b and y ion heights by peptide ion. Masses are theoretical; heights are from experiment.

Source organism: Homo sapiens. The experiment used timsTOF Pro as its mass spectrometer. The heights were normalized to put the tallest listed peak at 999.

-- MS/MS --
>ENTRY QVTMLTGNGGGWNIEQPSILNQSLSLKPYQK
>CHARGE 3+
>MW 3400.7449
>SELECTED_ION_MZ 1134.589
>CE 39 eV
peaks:
329.182 777 = b3, 460.222 999 = b4, 532.311 570 = y9++, 535.287 296 = y4, 573.307 910 = b5, 653.362 577 = y11++, 663.382 533 = y5, 674.354 274 = b6
709.904 607 = y12++, 731.376 303 = b7, 776.466 281 = y6, 845.419 674 = b8, 858.488 518 = y15++, 863.499 318 = y7, 902.440 940 = b9, 922.517 570 = y16++
959.461 444 = b10, 1043.581 385 = y18++, 1100.602 459 = y19++, 1191.673 281 = y10, 1202.562 363 = b12, 1222.153 674 = y21++, 1305.716 466 = y11, 1364.706 451 = y25++
1415.230 503 = y26++

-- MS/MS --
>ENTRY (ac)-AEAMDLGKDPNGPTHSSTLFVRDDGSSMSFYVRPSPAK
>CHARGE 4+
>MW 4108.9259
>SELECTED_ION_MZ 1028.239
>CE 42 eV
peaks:
243.098 999 = b2, 314.135 417 = b3, 445.175 342 = b4, 560.202 240 = b5, 673.286 588 = b6, 754.457 144 = y7, 917.520 294 = y8, 973.430 397 = b9
1180.589 465 = y21++, 1267.621 404 = y23++, 1336.150 622 = y24++

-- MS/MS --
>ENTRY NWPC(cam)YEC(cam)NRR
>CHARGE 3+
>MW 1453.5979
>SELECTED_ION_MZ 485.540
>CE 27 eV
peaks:
301.130 295 = b2, 303.150 422 = y4++, 445.263 336 = y3, 449.203 360 = y6++, 529.219 536 = y7++, 577.745 999 = y8++, 605.294 340 = y4, 734.336 463 = y5
850.319 223 = b6, 897.400 182 = y6, 1057.430 120 = y7

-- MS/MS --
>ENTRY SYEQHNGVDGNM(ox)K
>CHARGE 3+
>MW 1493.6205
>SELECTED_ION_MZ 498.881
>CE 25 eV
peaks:
408.191 663 = y3, 465.213 546 = y4, 494.219 804 = y9++, 508.204 554 = b4, 558.249 999 = y10++, 580.240 531 = y5, 622.770 773 = y11++, 645.263 421 = b5
704.302 460 = y12++, 736.329 562 = y7, 759.306 281 = b6, 816.327 203 = b7, 850.372 406 = y8, 987.431 297 = y9

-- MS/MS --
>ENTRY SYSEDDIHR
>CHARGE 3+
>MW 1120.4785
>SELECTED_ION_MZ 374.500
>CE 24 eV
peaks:
312.178 712 = y2, 425.262 999 = y3, 540.289 673 = y4, 655.316 712 = y5, 871.390 594 = y7

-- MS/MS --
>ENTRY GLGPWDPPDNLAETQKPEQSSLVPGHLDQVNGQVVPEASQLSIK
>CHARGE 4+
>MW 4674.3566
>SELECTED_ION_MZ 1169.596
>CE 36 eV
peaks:
511.266 513 = b5, 626.293 891 = b6, 675.404 675 = y6, 723.346 99 = b7, 746.441 729 = y7, 972.536 657 = y9, 973.468 999 = b18++, 1037.497 180 = b19++
1071.604 360 = y10, 1158.121 747 = y22++, 1170.673 81 = y11, 1233.590 207 = b12

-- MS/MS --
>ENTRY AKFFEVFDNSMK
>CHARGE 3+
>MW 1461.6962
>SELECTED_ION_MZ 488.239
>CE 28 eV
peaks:
278.153 573 = y2, 347.208 999 = b3, 365.185 468 = y3, 371.165 608 = y6++, 479.228 943 = y4, 485.221 782 = y8++, 494.276 789 = b4, 594.255 880 = y5
623.319 915 = b5, 722.387 489 = b6, 741.324 789 = y6, 840.392 671 = y7

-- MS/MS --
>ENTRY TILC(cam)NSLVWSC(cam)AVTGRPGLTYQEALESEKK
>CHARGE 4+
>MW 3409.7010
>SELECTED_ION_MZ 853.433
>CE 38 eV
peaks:
215.139 644 = b2, 275.208 476 = y2, 328.223 778 = b3, 488.254 583 = b4, 491.282 583 = y4, 531.277 523 = y9++, 602.297 449 = b5, 620.325 999 = y5
663.333 402 = y11++, 689.329 309 = b6, 733.409 255 = y6, 802.413 201 = b7, 804.446 463 = y7, 901.481 282 = b8, 903.473 429 = y16++, 933.489 275 = y8
953.997 644 = y17++, 958.479 87 = b17++, 1003.531 402 = y18++, 1039.050 402 = y19++, 1061.547 268 = y9, 1087.560 449 = b9, 1119.065 603 = y20++, 1162.581 422 = y21++
1255.621 852 = y22++, 1462.234 711 = y26++

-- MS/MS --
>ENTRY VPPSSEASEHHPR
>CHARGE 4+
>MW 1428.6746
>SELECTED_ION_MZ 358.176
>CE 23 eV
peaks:
272.172 999 = y2, 381.686 843 = y6++, 409.231 699 = y3, 546.290 777 = y4, 762.364 488 = y6

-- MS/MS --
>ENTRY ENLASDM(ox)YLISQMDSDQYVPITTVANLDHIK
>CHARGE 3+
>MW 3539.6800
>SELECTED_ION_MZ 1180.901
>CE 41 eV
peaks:
244.093 579 = b2, 313.187 386 = y5++, 357.177 493 = b3, 428.214 533 = b4, 512.283 673 = y4, 515.246 260 = b5, 625.367 679 = y5, 630.273 413 = b6
661.377 999 = y12++, 710.912 573 = y13++, 777.308 320 = b7, 810.447 400 = y7, 913.986 599 = y16++, 1010.563 813 = y9, 1053.456 213 = b9, 1166.540 373 = b10
1188.081 500 = y21++, 1244.623 766 = y22++, 1321.747 400 = y12, 1382.697 400 = y24++, 1557.244 526 = y27++

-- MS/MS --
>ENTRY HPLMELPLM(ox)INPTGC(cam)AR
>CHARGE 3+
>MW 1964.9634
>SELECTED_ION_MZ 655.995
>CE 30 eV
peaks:
444.721 585 = y8++, 539.775 999 = b9++, 564.256 223 = y5, 608.286 191 = b5, 661.309 683 = y6, 721.370 381 = b6, 775.352 880 = y7, 888.436 322 = y8
931.507 361 = b8, 1035.471 302 = y9, 1078.542 289 = b9

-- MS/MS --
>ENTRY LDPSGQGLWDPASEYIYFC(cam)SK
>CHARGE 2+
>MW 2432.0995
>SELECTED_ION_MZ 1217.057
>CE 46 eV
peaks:
541.244 694 = y4, 598.283 791 = b6, 655.305 721 = b7, 704.307 999 = y5, 768.389 999 = b8, 1069.495 319 = b10

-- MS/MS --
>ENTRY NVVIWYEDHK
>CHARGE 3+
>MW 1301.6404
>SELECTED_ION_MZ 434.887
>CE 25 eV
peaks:
399.199 695 = y3, 439.196 609 = y6++, 495.738 999 = y7++, 528.241 463 = y4, 691.305 658 = y5, 877.384 646 = y6, 1089.536 122 = y8

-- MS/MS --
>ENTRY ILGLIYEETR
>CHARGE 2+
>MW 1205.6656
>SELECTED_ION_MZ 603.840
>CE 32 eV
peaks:
276.167 888 = y2, 284.197 999 = b3, 405.209 621 = y3, 534.252 629 = y4, 697.315 503 = y5, 810.399 318 = y6, 1093.589 355 = y9